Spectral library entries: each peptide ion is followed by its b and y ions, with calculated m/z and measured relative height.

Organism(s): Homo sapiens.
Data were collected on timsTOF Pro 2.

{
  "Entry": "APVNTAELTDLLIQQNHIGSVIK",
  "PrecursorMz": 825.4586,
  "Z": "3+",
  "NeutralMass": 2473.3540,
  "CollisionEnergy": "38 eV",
  "peaks": [[1678.949,26,"y15"],[1577.901,17,"y14"],[1462.874,11,"y13"],[1351.747,17,"b13"],[1349.790,11,"y12"],[1238.663,43,"b12"],[1236.706,16,"y11"],[1202.166,36,"y22(2+)"],[1164.632,42,"b22(2+)"],[1153.639,17,"y21(2+)"],[1125.579,51,"b11"],[1123.622,72,"y10"],[1108.089,38,"b21(2+)"],[1104.105,78,"y20(2+)"],[1058.555,19,"b20(2+)"],[1047.084,62,"y19(2+)"],[1012.495,57,"b10"],[996.560,58,"y18(2+)"],[995.563,29,"y9"],[986.529,49,"b18(2+)"],[961.041,30,"y17(2+)"],[929.987,51,"b17(2+)"],[897.468,33,"b9"],[896.520,34,"y16(2+)"],[867.505,56,"y8"],[839.978,76,"y15(2+)"],[796.420,4,"b8"],[789.454,32,"y14(2+)"],[753.462,58,"y7"],[731.941,42,"y13(2+)"],[683.336,47,"b7"],[675.399,46,"y12(2+)"],[618.857,44,"y11(2+)"],[616.403,53,"y6"],[562.315,57,"y10(2+)"],[554.293,100,"b6"],[503.319,44,"y5"],[498.285,38,"y9(2+)"],[483.256,30,"b5"],[446.297,26,"y4"],[434.256,50,"y8(2+)"],[382.208,37,"b4"],[359.265,45,"y3"],[268.166,75,"b3"]]
}

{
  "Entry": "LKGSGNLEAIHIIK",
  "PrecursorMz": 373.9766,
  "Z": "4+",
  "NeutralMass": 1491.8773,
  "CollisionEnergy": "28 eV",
  "peaks": [[870.468,33,"b9"],[694.461,29,"y6"],[623.424,78,"y5"],[617.351,41,"b12(2+)"],[557.304,38,"b6"],[510.340,43,"y4"],[386.240,77,"b4"],[373.281,40,"y3"],[347.734,78,"y6(2+)"],[299.208,100,"b3"]]
}

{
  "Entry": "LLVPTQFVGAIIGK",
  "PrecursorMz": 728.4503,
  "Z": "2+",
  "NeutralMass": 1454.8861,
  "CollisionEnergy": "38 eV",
  "peaks": [[1342.809,9,"y13"],[1252.766,2,"b12"],[1229.725,14,"y12"],[1139.682,8,"b11"],[1130.657,100,"y11"],[1033.604,23,"y10"],[1026.598,16,"b10"],[955.561,21,"b9"],[932.556,35,"y9"],[898.540,19,"b8"],[804.498,61,"y8"],[799.471,14,"b7"],[657.429,32,"y7"],[652.403,19,"b6"],[558.361,18,"y6"],[501.340,26,"y5"],[430.302,15,"y4"],[423.297,23,"b4"],[326.244,31,"b3"],[317.218,28,"y3"],[227.175,60,"b2"]]
}

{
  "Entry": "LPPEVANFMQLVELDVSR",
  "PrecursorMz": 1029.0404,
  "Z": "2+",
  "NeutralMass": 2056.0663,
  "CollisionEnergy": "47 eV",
  "peaks": [[1696.861,8,"b15"],[1521.773,40,"y13"],[1240.639,35,"b11"],[1189.625,47,"y10"],[1127.555,62,"b10"],[1058.584,66,"y9"],[999.497,48,"b9"],[930.525,25,"y8"],[868.456,40,"b8"],[817.441,64,"y7"],[721.388,51,"b7"],[718.373,64,"y6"],[607.345,100,"b6"],[589.330,63,"y5"],[536.308,39,"b5"],[361.219,54,"y3"]]
}

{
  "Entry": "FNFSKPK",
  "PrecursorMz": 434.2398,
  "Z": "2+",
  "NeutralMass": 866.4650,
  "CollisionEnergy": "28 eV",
  "peaks": [[721.367,23,"b6"],[720.404,80,"y6"],[606.361,100,"y5"],[459.293,26,"y4"],[409.187,7,"b3"],[372.261,28,"y3"],[262.119,36,"b2"],[244.166,64,"y2"]]
}

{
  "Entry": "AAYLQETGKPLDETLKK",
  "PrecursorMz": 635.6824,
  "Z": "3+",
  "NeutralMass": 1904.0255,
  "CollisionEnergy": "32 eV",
  "peaks": [[1486.811,6,"y13"],[1416.701,6,"b13"],[1358.753,5,"y12"],[1229.710,6,"y11"],[1128.662,4,"y10"],[1071.641,4,"y9"],[962.494,5,"b9"],[943.546,36,"y8"],[917.501,11,"y16(2+)"],[881.983,98,"y15(2+)"],[846.493,7,"y7"],[834.399,6,"b8"],[800.451,94,"y14(2+)"],[777.378,16,"b7"],[759.378,7,"b14(2+)"],[743.909,100,"y13(2+)"],[733.409,13,"y6"],[679.880,63,"y12(2+)"],[676.330,3,"b6"],[644.333,14,"b12(2+)"],[618.382,16,"y5"],[615.359,15,"y11(2+)"],[564.835,19,"y10(2+)"],[547.287,8,"b5"],[536.324,7,"y9(2+)"],[489.340,16,"y4"],[481.751,9,"b9(2+)"],[472.277,18,"y8(2+)"],[419.229,21,"b4"],[388.292,9,"y3"],[306.145,15,"b3"],[275.208,6,"y2"]]
}

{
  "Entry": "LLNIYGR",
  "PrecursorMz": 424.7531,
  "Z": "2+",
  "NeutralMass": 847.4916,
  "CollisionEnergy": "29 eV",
  "peaks": [[735.415,69,"y6"],[622.331,100,"y5"],[508.288,48,"y4"],[395.204,78,"y3"],[232.140,19,"y2"]]
}

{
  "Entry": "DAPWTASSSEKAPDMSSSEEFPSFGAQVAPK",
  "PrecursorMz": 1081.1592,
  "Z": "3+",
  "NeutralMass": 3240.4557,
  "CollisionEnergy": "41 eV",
  "peaks": [[1580.759,19,"y15"],[1499.656,27,"b29(2+)"],[1464.137,33,"b28(2+)"],[1350.574,36,"b26(2+)"],[1336.113,65,"y26(2+)"],[1300.595,41,"y25(2+)"],[1277.652,10,"y12"],[1231.559,47,"b12"],[1213.563,26,"y23(2+)"],[1170.047,32,"y22(2+)"],[1160.522,5,"b11"],[1148.610,11,"y11"],[1120.968,100,"b21(2+)"],[1047.434,60,"b20(2+)"],[1041.478,36,"y20(2+)"],[1032.427,16,"b10"],[1005.959,50,"y19(2+)"],[1001.541,65,"y10"],[982.913,41,"b19(2+)"],[918.391,22,"b18(2+)"],[904.489,37,"y9"],[903.384,32,"b9"],[899.919,43,"y17(2+)"],[831.359,41,"b16(2+)"],[817.457,40,"y8"],[816.352,61,"b8"],[790.883,61,"y15(2+)"],[729.320,30,"b7"],[703.851,56,"y13(2+)"],[670.388,68,"y7"],[664.810,38,"b13(2+)"],[642.288,31,"b6"],[639.330,45,"y12(2+)"],[616.283,57,"b12(2+)"],[613.367,27,"y6"],[574.809,47,"y11(2+)"],[571.251,41,"b5"],[542.330,54,"y5"],[501.274,100,"y10(2+)"],[470.203,49,"b4"],[414.271,32,"y4"],[315.203,59,"y3"],[244.166,60,"y2"]]
}

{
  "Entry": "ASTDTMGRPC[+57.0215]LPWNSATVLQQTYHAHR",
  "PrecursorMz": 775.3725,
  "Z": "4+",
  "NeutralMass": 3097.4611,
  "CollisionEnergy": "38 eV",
  "peaks": [[1424.739,25,"y12"],[1208.573,21,"b22(2+)"],[1190.529,19,"b11"],[1153.586,10,"y9"],[1040.502,13,"y8"],[954.977,70,"y16(2+)"],[912.443,77,"y7"],[906.450,43,"y15(2+)"],[820.362,35,"b8"],[813.411,37,"y14(2+)"],[794.356,55,"b14(2+)"],[784.385,31,"y6"],[756.389,100,"y13(2+)"],[712.873,41,"y12(2+)"],[683.337,37,"y5"],[677.355,36,"y11(2+)"],[644.295,50,"b12(2+)"],[626.831,57,"y10(2+)"],[539.226,27,"b10(2+)"],[520.274,34,"y4"],[312.178,52,"y2"],[260.124,5,"b3"]]
}

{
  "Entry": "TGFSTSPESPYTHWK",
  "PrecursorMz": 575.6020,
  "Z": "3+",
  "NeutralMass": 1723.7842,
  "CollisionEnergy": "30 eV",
  "peaks": [[1419.654,4,"y12"],[1332.622,7,"y11"],[1231.574,3,"y10"],[1144.542,17,"y9"],[1047.489,11,"y8"],[918.447,16,"y7"],[894.384,6,"b9"],[831.415,56,"y6"],[812.376,16,"y14(2+)"],[807.352,11,"b8"],[783.865,11,"y13(2+)"],[734.362,35,"y5"],[710.331,39,"y12(2+)"],[678.309,9,"b7"],[666.815,15,"y11(2+)"],[616.291,11,"y10(2+)"],[581.257,9,"b6"],[572.775,100,"y9(2+)"],[571.299,8,"y4"],[524.248,16,"y8(2+)"],[494.225,8,"b5"],[470.251,8,"y3"],[459.727,23,"y7(2+)"],[416.211,4,"y6(2+)"],[393.177,16,"b4"],[333.192,20,"y2"],[306.145,17,"b3"]]
}

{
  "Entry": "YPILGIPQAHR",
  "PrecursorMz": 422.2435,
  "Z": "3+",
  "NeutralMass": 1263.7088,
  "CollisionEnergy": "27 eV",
  "peaks": [[891.516,33,"y8"],[778.432,32,"y7"],[721.410,27,"y6"],[608.326,100,"y5"],[544.313,34,"b5"],[511.274,49,"y4"],[383.215,55,"y3"],[304.667,53,"y5(2+)"]]
}

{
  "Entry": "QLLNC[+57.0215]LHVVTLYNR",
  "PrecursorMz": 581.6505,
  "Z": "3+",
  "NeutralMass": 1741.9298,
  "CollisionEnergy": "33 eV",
  "peaks": [[1114.637,11,"y9"],[1001.553,42,"y8"],[879.451,6,"b7"],[864.494,36,"y7"],[807.943,15,"y13(2+)"],[765.425,100,"y6"],[751.401,37,"y12(2+)"],[742.392,9,"b6"],[694.859,61,"y11(2+)"],[666.357,40,"y5"],[637.837,33,"y10(2+)"],[629.308,13,"b5"],[589.821,15,"b10(2+)"],[565.309,16,"y4"],[557.822,11,"y9(2+)"],[501.280,13,"y8(2+)"],[469.277,6,"b4"],[452.225,9,"y3"],[383.216,1,"y6(2+)"],[355.234,10,"b3"],[289.162,17,"y2"],[242.150,21,"b2"]]
}